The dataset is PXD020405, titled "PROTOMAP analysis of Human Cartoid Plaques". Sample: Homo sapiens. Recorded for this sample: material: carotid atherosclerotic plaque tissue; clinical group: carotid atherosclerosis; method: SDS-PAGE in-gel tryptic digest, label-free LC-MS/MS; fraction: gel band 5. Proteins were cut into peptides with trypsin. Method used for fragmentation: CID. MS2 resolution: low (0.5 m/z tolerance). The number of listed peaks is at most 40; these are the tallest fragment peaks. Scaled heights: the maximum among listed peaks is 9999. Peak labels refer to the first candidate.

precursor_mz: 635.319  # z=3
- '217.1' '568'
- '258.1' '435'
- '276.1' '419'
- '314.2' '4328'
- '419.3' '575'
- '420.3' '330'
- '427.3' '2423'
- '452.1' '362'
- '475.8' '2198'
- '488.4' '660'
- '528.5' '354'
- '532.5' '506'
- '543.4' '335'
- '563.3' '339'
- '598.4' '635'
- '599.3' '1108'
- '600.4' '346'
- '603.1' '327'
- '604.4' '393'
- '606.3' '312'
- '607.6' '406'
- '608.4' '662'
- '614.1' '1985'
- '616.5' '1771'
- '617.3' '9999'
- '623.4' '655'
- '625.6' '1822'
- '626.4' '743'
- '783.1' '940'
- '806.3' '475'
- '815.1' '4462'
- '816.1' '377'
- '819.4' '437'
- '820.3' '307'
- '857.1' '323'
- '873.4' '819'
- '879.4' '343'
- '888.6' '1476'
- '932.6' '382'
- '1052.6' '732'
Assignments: 488.4 y4 | 873.4 y8 | 543.4 y10^2 +IV | 888.6 y16^2 | 819.4 b7 | 932.6 b8 +I | 815.1 y15^2 or b15^2
Best candidate: KM(ox)LDAEDIVGTARPDEK
Confidence: almost certain
Close rivals: nothing close
Modifications: oxidation on M2; Molecular formula: C79H134N22O30S; Intensity explained: 19%; Backbone bonds with an ion: 5 of 16; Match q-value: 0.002; From protein: Alpha-actinin-1 (ACTN1, P12814); Taxon: Homo sapiens; Order not fixed by the main ion series: M2-D7, G10-R13, P14-K17